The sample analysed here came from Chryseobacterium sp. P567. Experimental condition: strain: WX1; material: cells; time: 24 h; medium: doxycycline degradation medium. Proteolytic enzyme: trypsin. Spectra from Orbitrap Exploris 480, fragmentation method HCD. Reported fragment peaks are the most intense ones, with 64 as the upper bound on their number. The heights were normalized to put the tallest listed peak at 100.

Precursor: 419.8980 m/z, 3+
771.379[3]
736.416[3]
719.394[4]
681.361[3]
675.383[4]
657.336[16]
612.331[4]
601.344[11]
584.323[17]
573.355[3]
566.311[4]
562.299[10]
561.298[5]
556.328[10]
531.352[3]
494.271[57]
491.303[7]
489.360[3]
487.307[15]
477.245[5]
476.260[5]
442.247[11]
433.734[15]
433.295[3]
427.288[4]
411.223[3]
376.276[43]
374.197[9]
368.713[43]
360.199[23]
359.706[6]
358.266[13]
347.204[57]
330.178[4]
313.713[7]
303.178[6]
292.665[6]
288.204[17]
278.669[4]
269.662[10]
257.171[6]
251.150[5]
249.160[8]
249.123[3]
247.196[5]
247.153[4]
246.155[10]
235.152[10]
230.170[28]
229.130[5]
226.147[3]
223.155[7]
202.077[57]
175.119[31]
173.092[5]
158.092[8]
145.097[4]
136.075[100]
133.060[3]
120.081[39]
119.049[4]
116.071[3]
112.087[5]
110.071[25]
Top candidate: [TMT6plex]-KENYFTAR, toss-up or K[TMT6plex]ENYFTAR, toss-up
The site of the modification is ambiguous.
Observed mass: 1256.672 Da
Explained peaks, taking the likeliest candidate: 136.08 Y immonium | 347.20 y3 | 494.27 y4 | 120.08 F immonium | 175.12 y1 | 230.17 intact tag | 584.32 b3-NH3 | 657.34 y5 | 487.31 b2 | 358.27 b1 | 601.34 b3 | 246.16 y2 | 235.15 b2-H2O 2+ | 374.20 b4-NH3 2+ | 158.09 y1-NH3 | 292.67 b3-NH3 2+ | 229.13 y2-NH3 | 173.09 int TA | 476.26 y4-H2O | 477.25 y4-NH3 | 112.09 R-NH3 immonium | 330.18 y3-NH3 | 145.10 int TA-CO | 573.36 a3 | 771.38 y6 | 249.12 int FT